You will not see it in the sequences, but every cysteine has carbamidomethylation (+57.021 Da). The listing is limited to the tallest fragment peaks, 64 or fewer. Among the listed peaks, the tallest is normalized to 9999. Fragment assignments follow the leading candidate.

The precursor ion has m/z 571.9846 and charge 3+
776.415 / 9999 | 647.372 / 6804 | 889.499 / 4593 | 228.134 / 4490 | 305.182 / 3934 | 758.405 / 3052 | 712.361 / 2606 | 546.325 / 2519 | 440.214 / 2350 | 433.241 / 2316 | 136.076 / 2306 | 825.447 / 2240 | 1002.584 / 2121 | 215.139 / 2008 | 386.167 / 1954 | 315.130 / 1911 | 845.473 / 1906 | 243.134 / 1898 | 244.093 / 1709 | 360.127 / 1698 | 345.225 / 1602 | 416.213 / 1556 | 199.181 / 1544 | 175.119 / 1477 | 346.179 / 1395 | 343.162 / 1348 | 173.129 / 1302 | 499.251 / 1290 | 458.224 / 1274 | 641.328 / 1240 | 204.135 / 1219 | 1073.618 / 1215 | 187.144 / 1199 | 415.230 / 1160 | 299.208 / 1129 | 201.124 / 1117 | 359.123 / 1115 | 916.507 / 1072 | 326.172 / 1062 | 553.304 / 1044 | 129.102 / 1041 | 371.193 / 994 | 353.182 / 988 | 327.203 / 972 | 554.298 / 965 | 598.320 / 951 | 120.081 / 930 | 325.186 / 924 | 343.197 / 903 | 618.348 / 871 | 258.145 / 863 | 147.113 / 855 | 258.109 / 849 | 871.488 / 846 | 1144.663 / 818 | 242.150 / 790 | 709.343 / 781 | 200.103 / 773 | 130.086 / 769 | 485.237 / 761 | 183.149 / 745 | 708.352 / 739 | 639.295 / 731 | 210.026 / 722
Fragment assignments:
  147.11 y1 +K
  204.14 y2 +G
  305.18 y3 +T
  433.24 y4 +Q
  546.33 y5 +L
  647.37 y6 +T
  776.42 y7 +E
  889.50 y8 +I
  1002.58 y9 +L
  1073.62 y10 +A
  1144.66 y11 +A
  228.13 b3 +GGL
  327.20 b4 +V
  641.33 b7 +DQA
  712.36 b8 +A
  825.45 b9 +L
  129.10 y1-H2O
  130.09 y1-NH3
  415.23 y4-H2O
  416.21 y4-NH3
  758.41 y7-H2O
  871.49 y8-H2O
  299.21 a4
  187.14 internal TL-CO
  200.10 internal QA
  215.14 internal TL
  242.15 internal LQ
  243.13 internal IE
  244.09 internal DQ
  315.13 internal DQA
  325.19 internal TLQ-H2O
  343.16 internal VDQ
  343.20 internal TLQ
  386.17 internal DQAA
First choice: GGLVDQAALIETLQTGK (99%)
Mods: none
Chemical formula: C74H128N20O26
Monoisotopic mass: 1712.9309 Da
Error: +0.6 ppm
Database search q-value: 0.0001
Species: Synechocystis sp.

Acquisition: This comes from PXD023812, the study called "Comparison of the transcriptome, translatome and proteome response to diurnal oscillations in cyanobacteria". Material from Synechocystis sp. PCC 6803 substr. GT-I was analysed. The sample: strain: PCC 6803 substrain GT-I; material: cells; medium: BG-11; setting: turbidostat photobioreactor, artificial day-night light regime, 7% CO2. Protein cleavage by trypsin. Fragmentation: HCD; instrument: Q Exactive HF.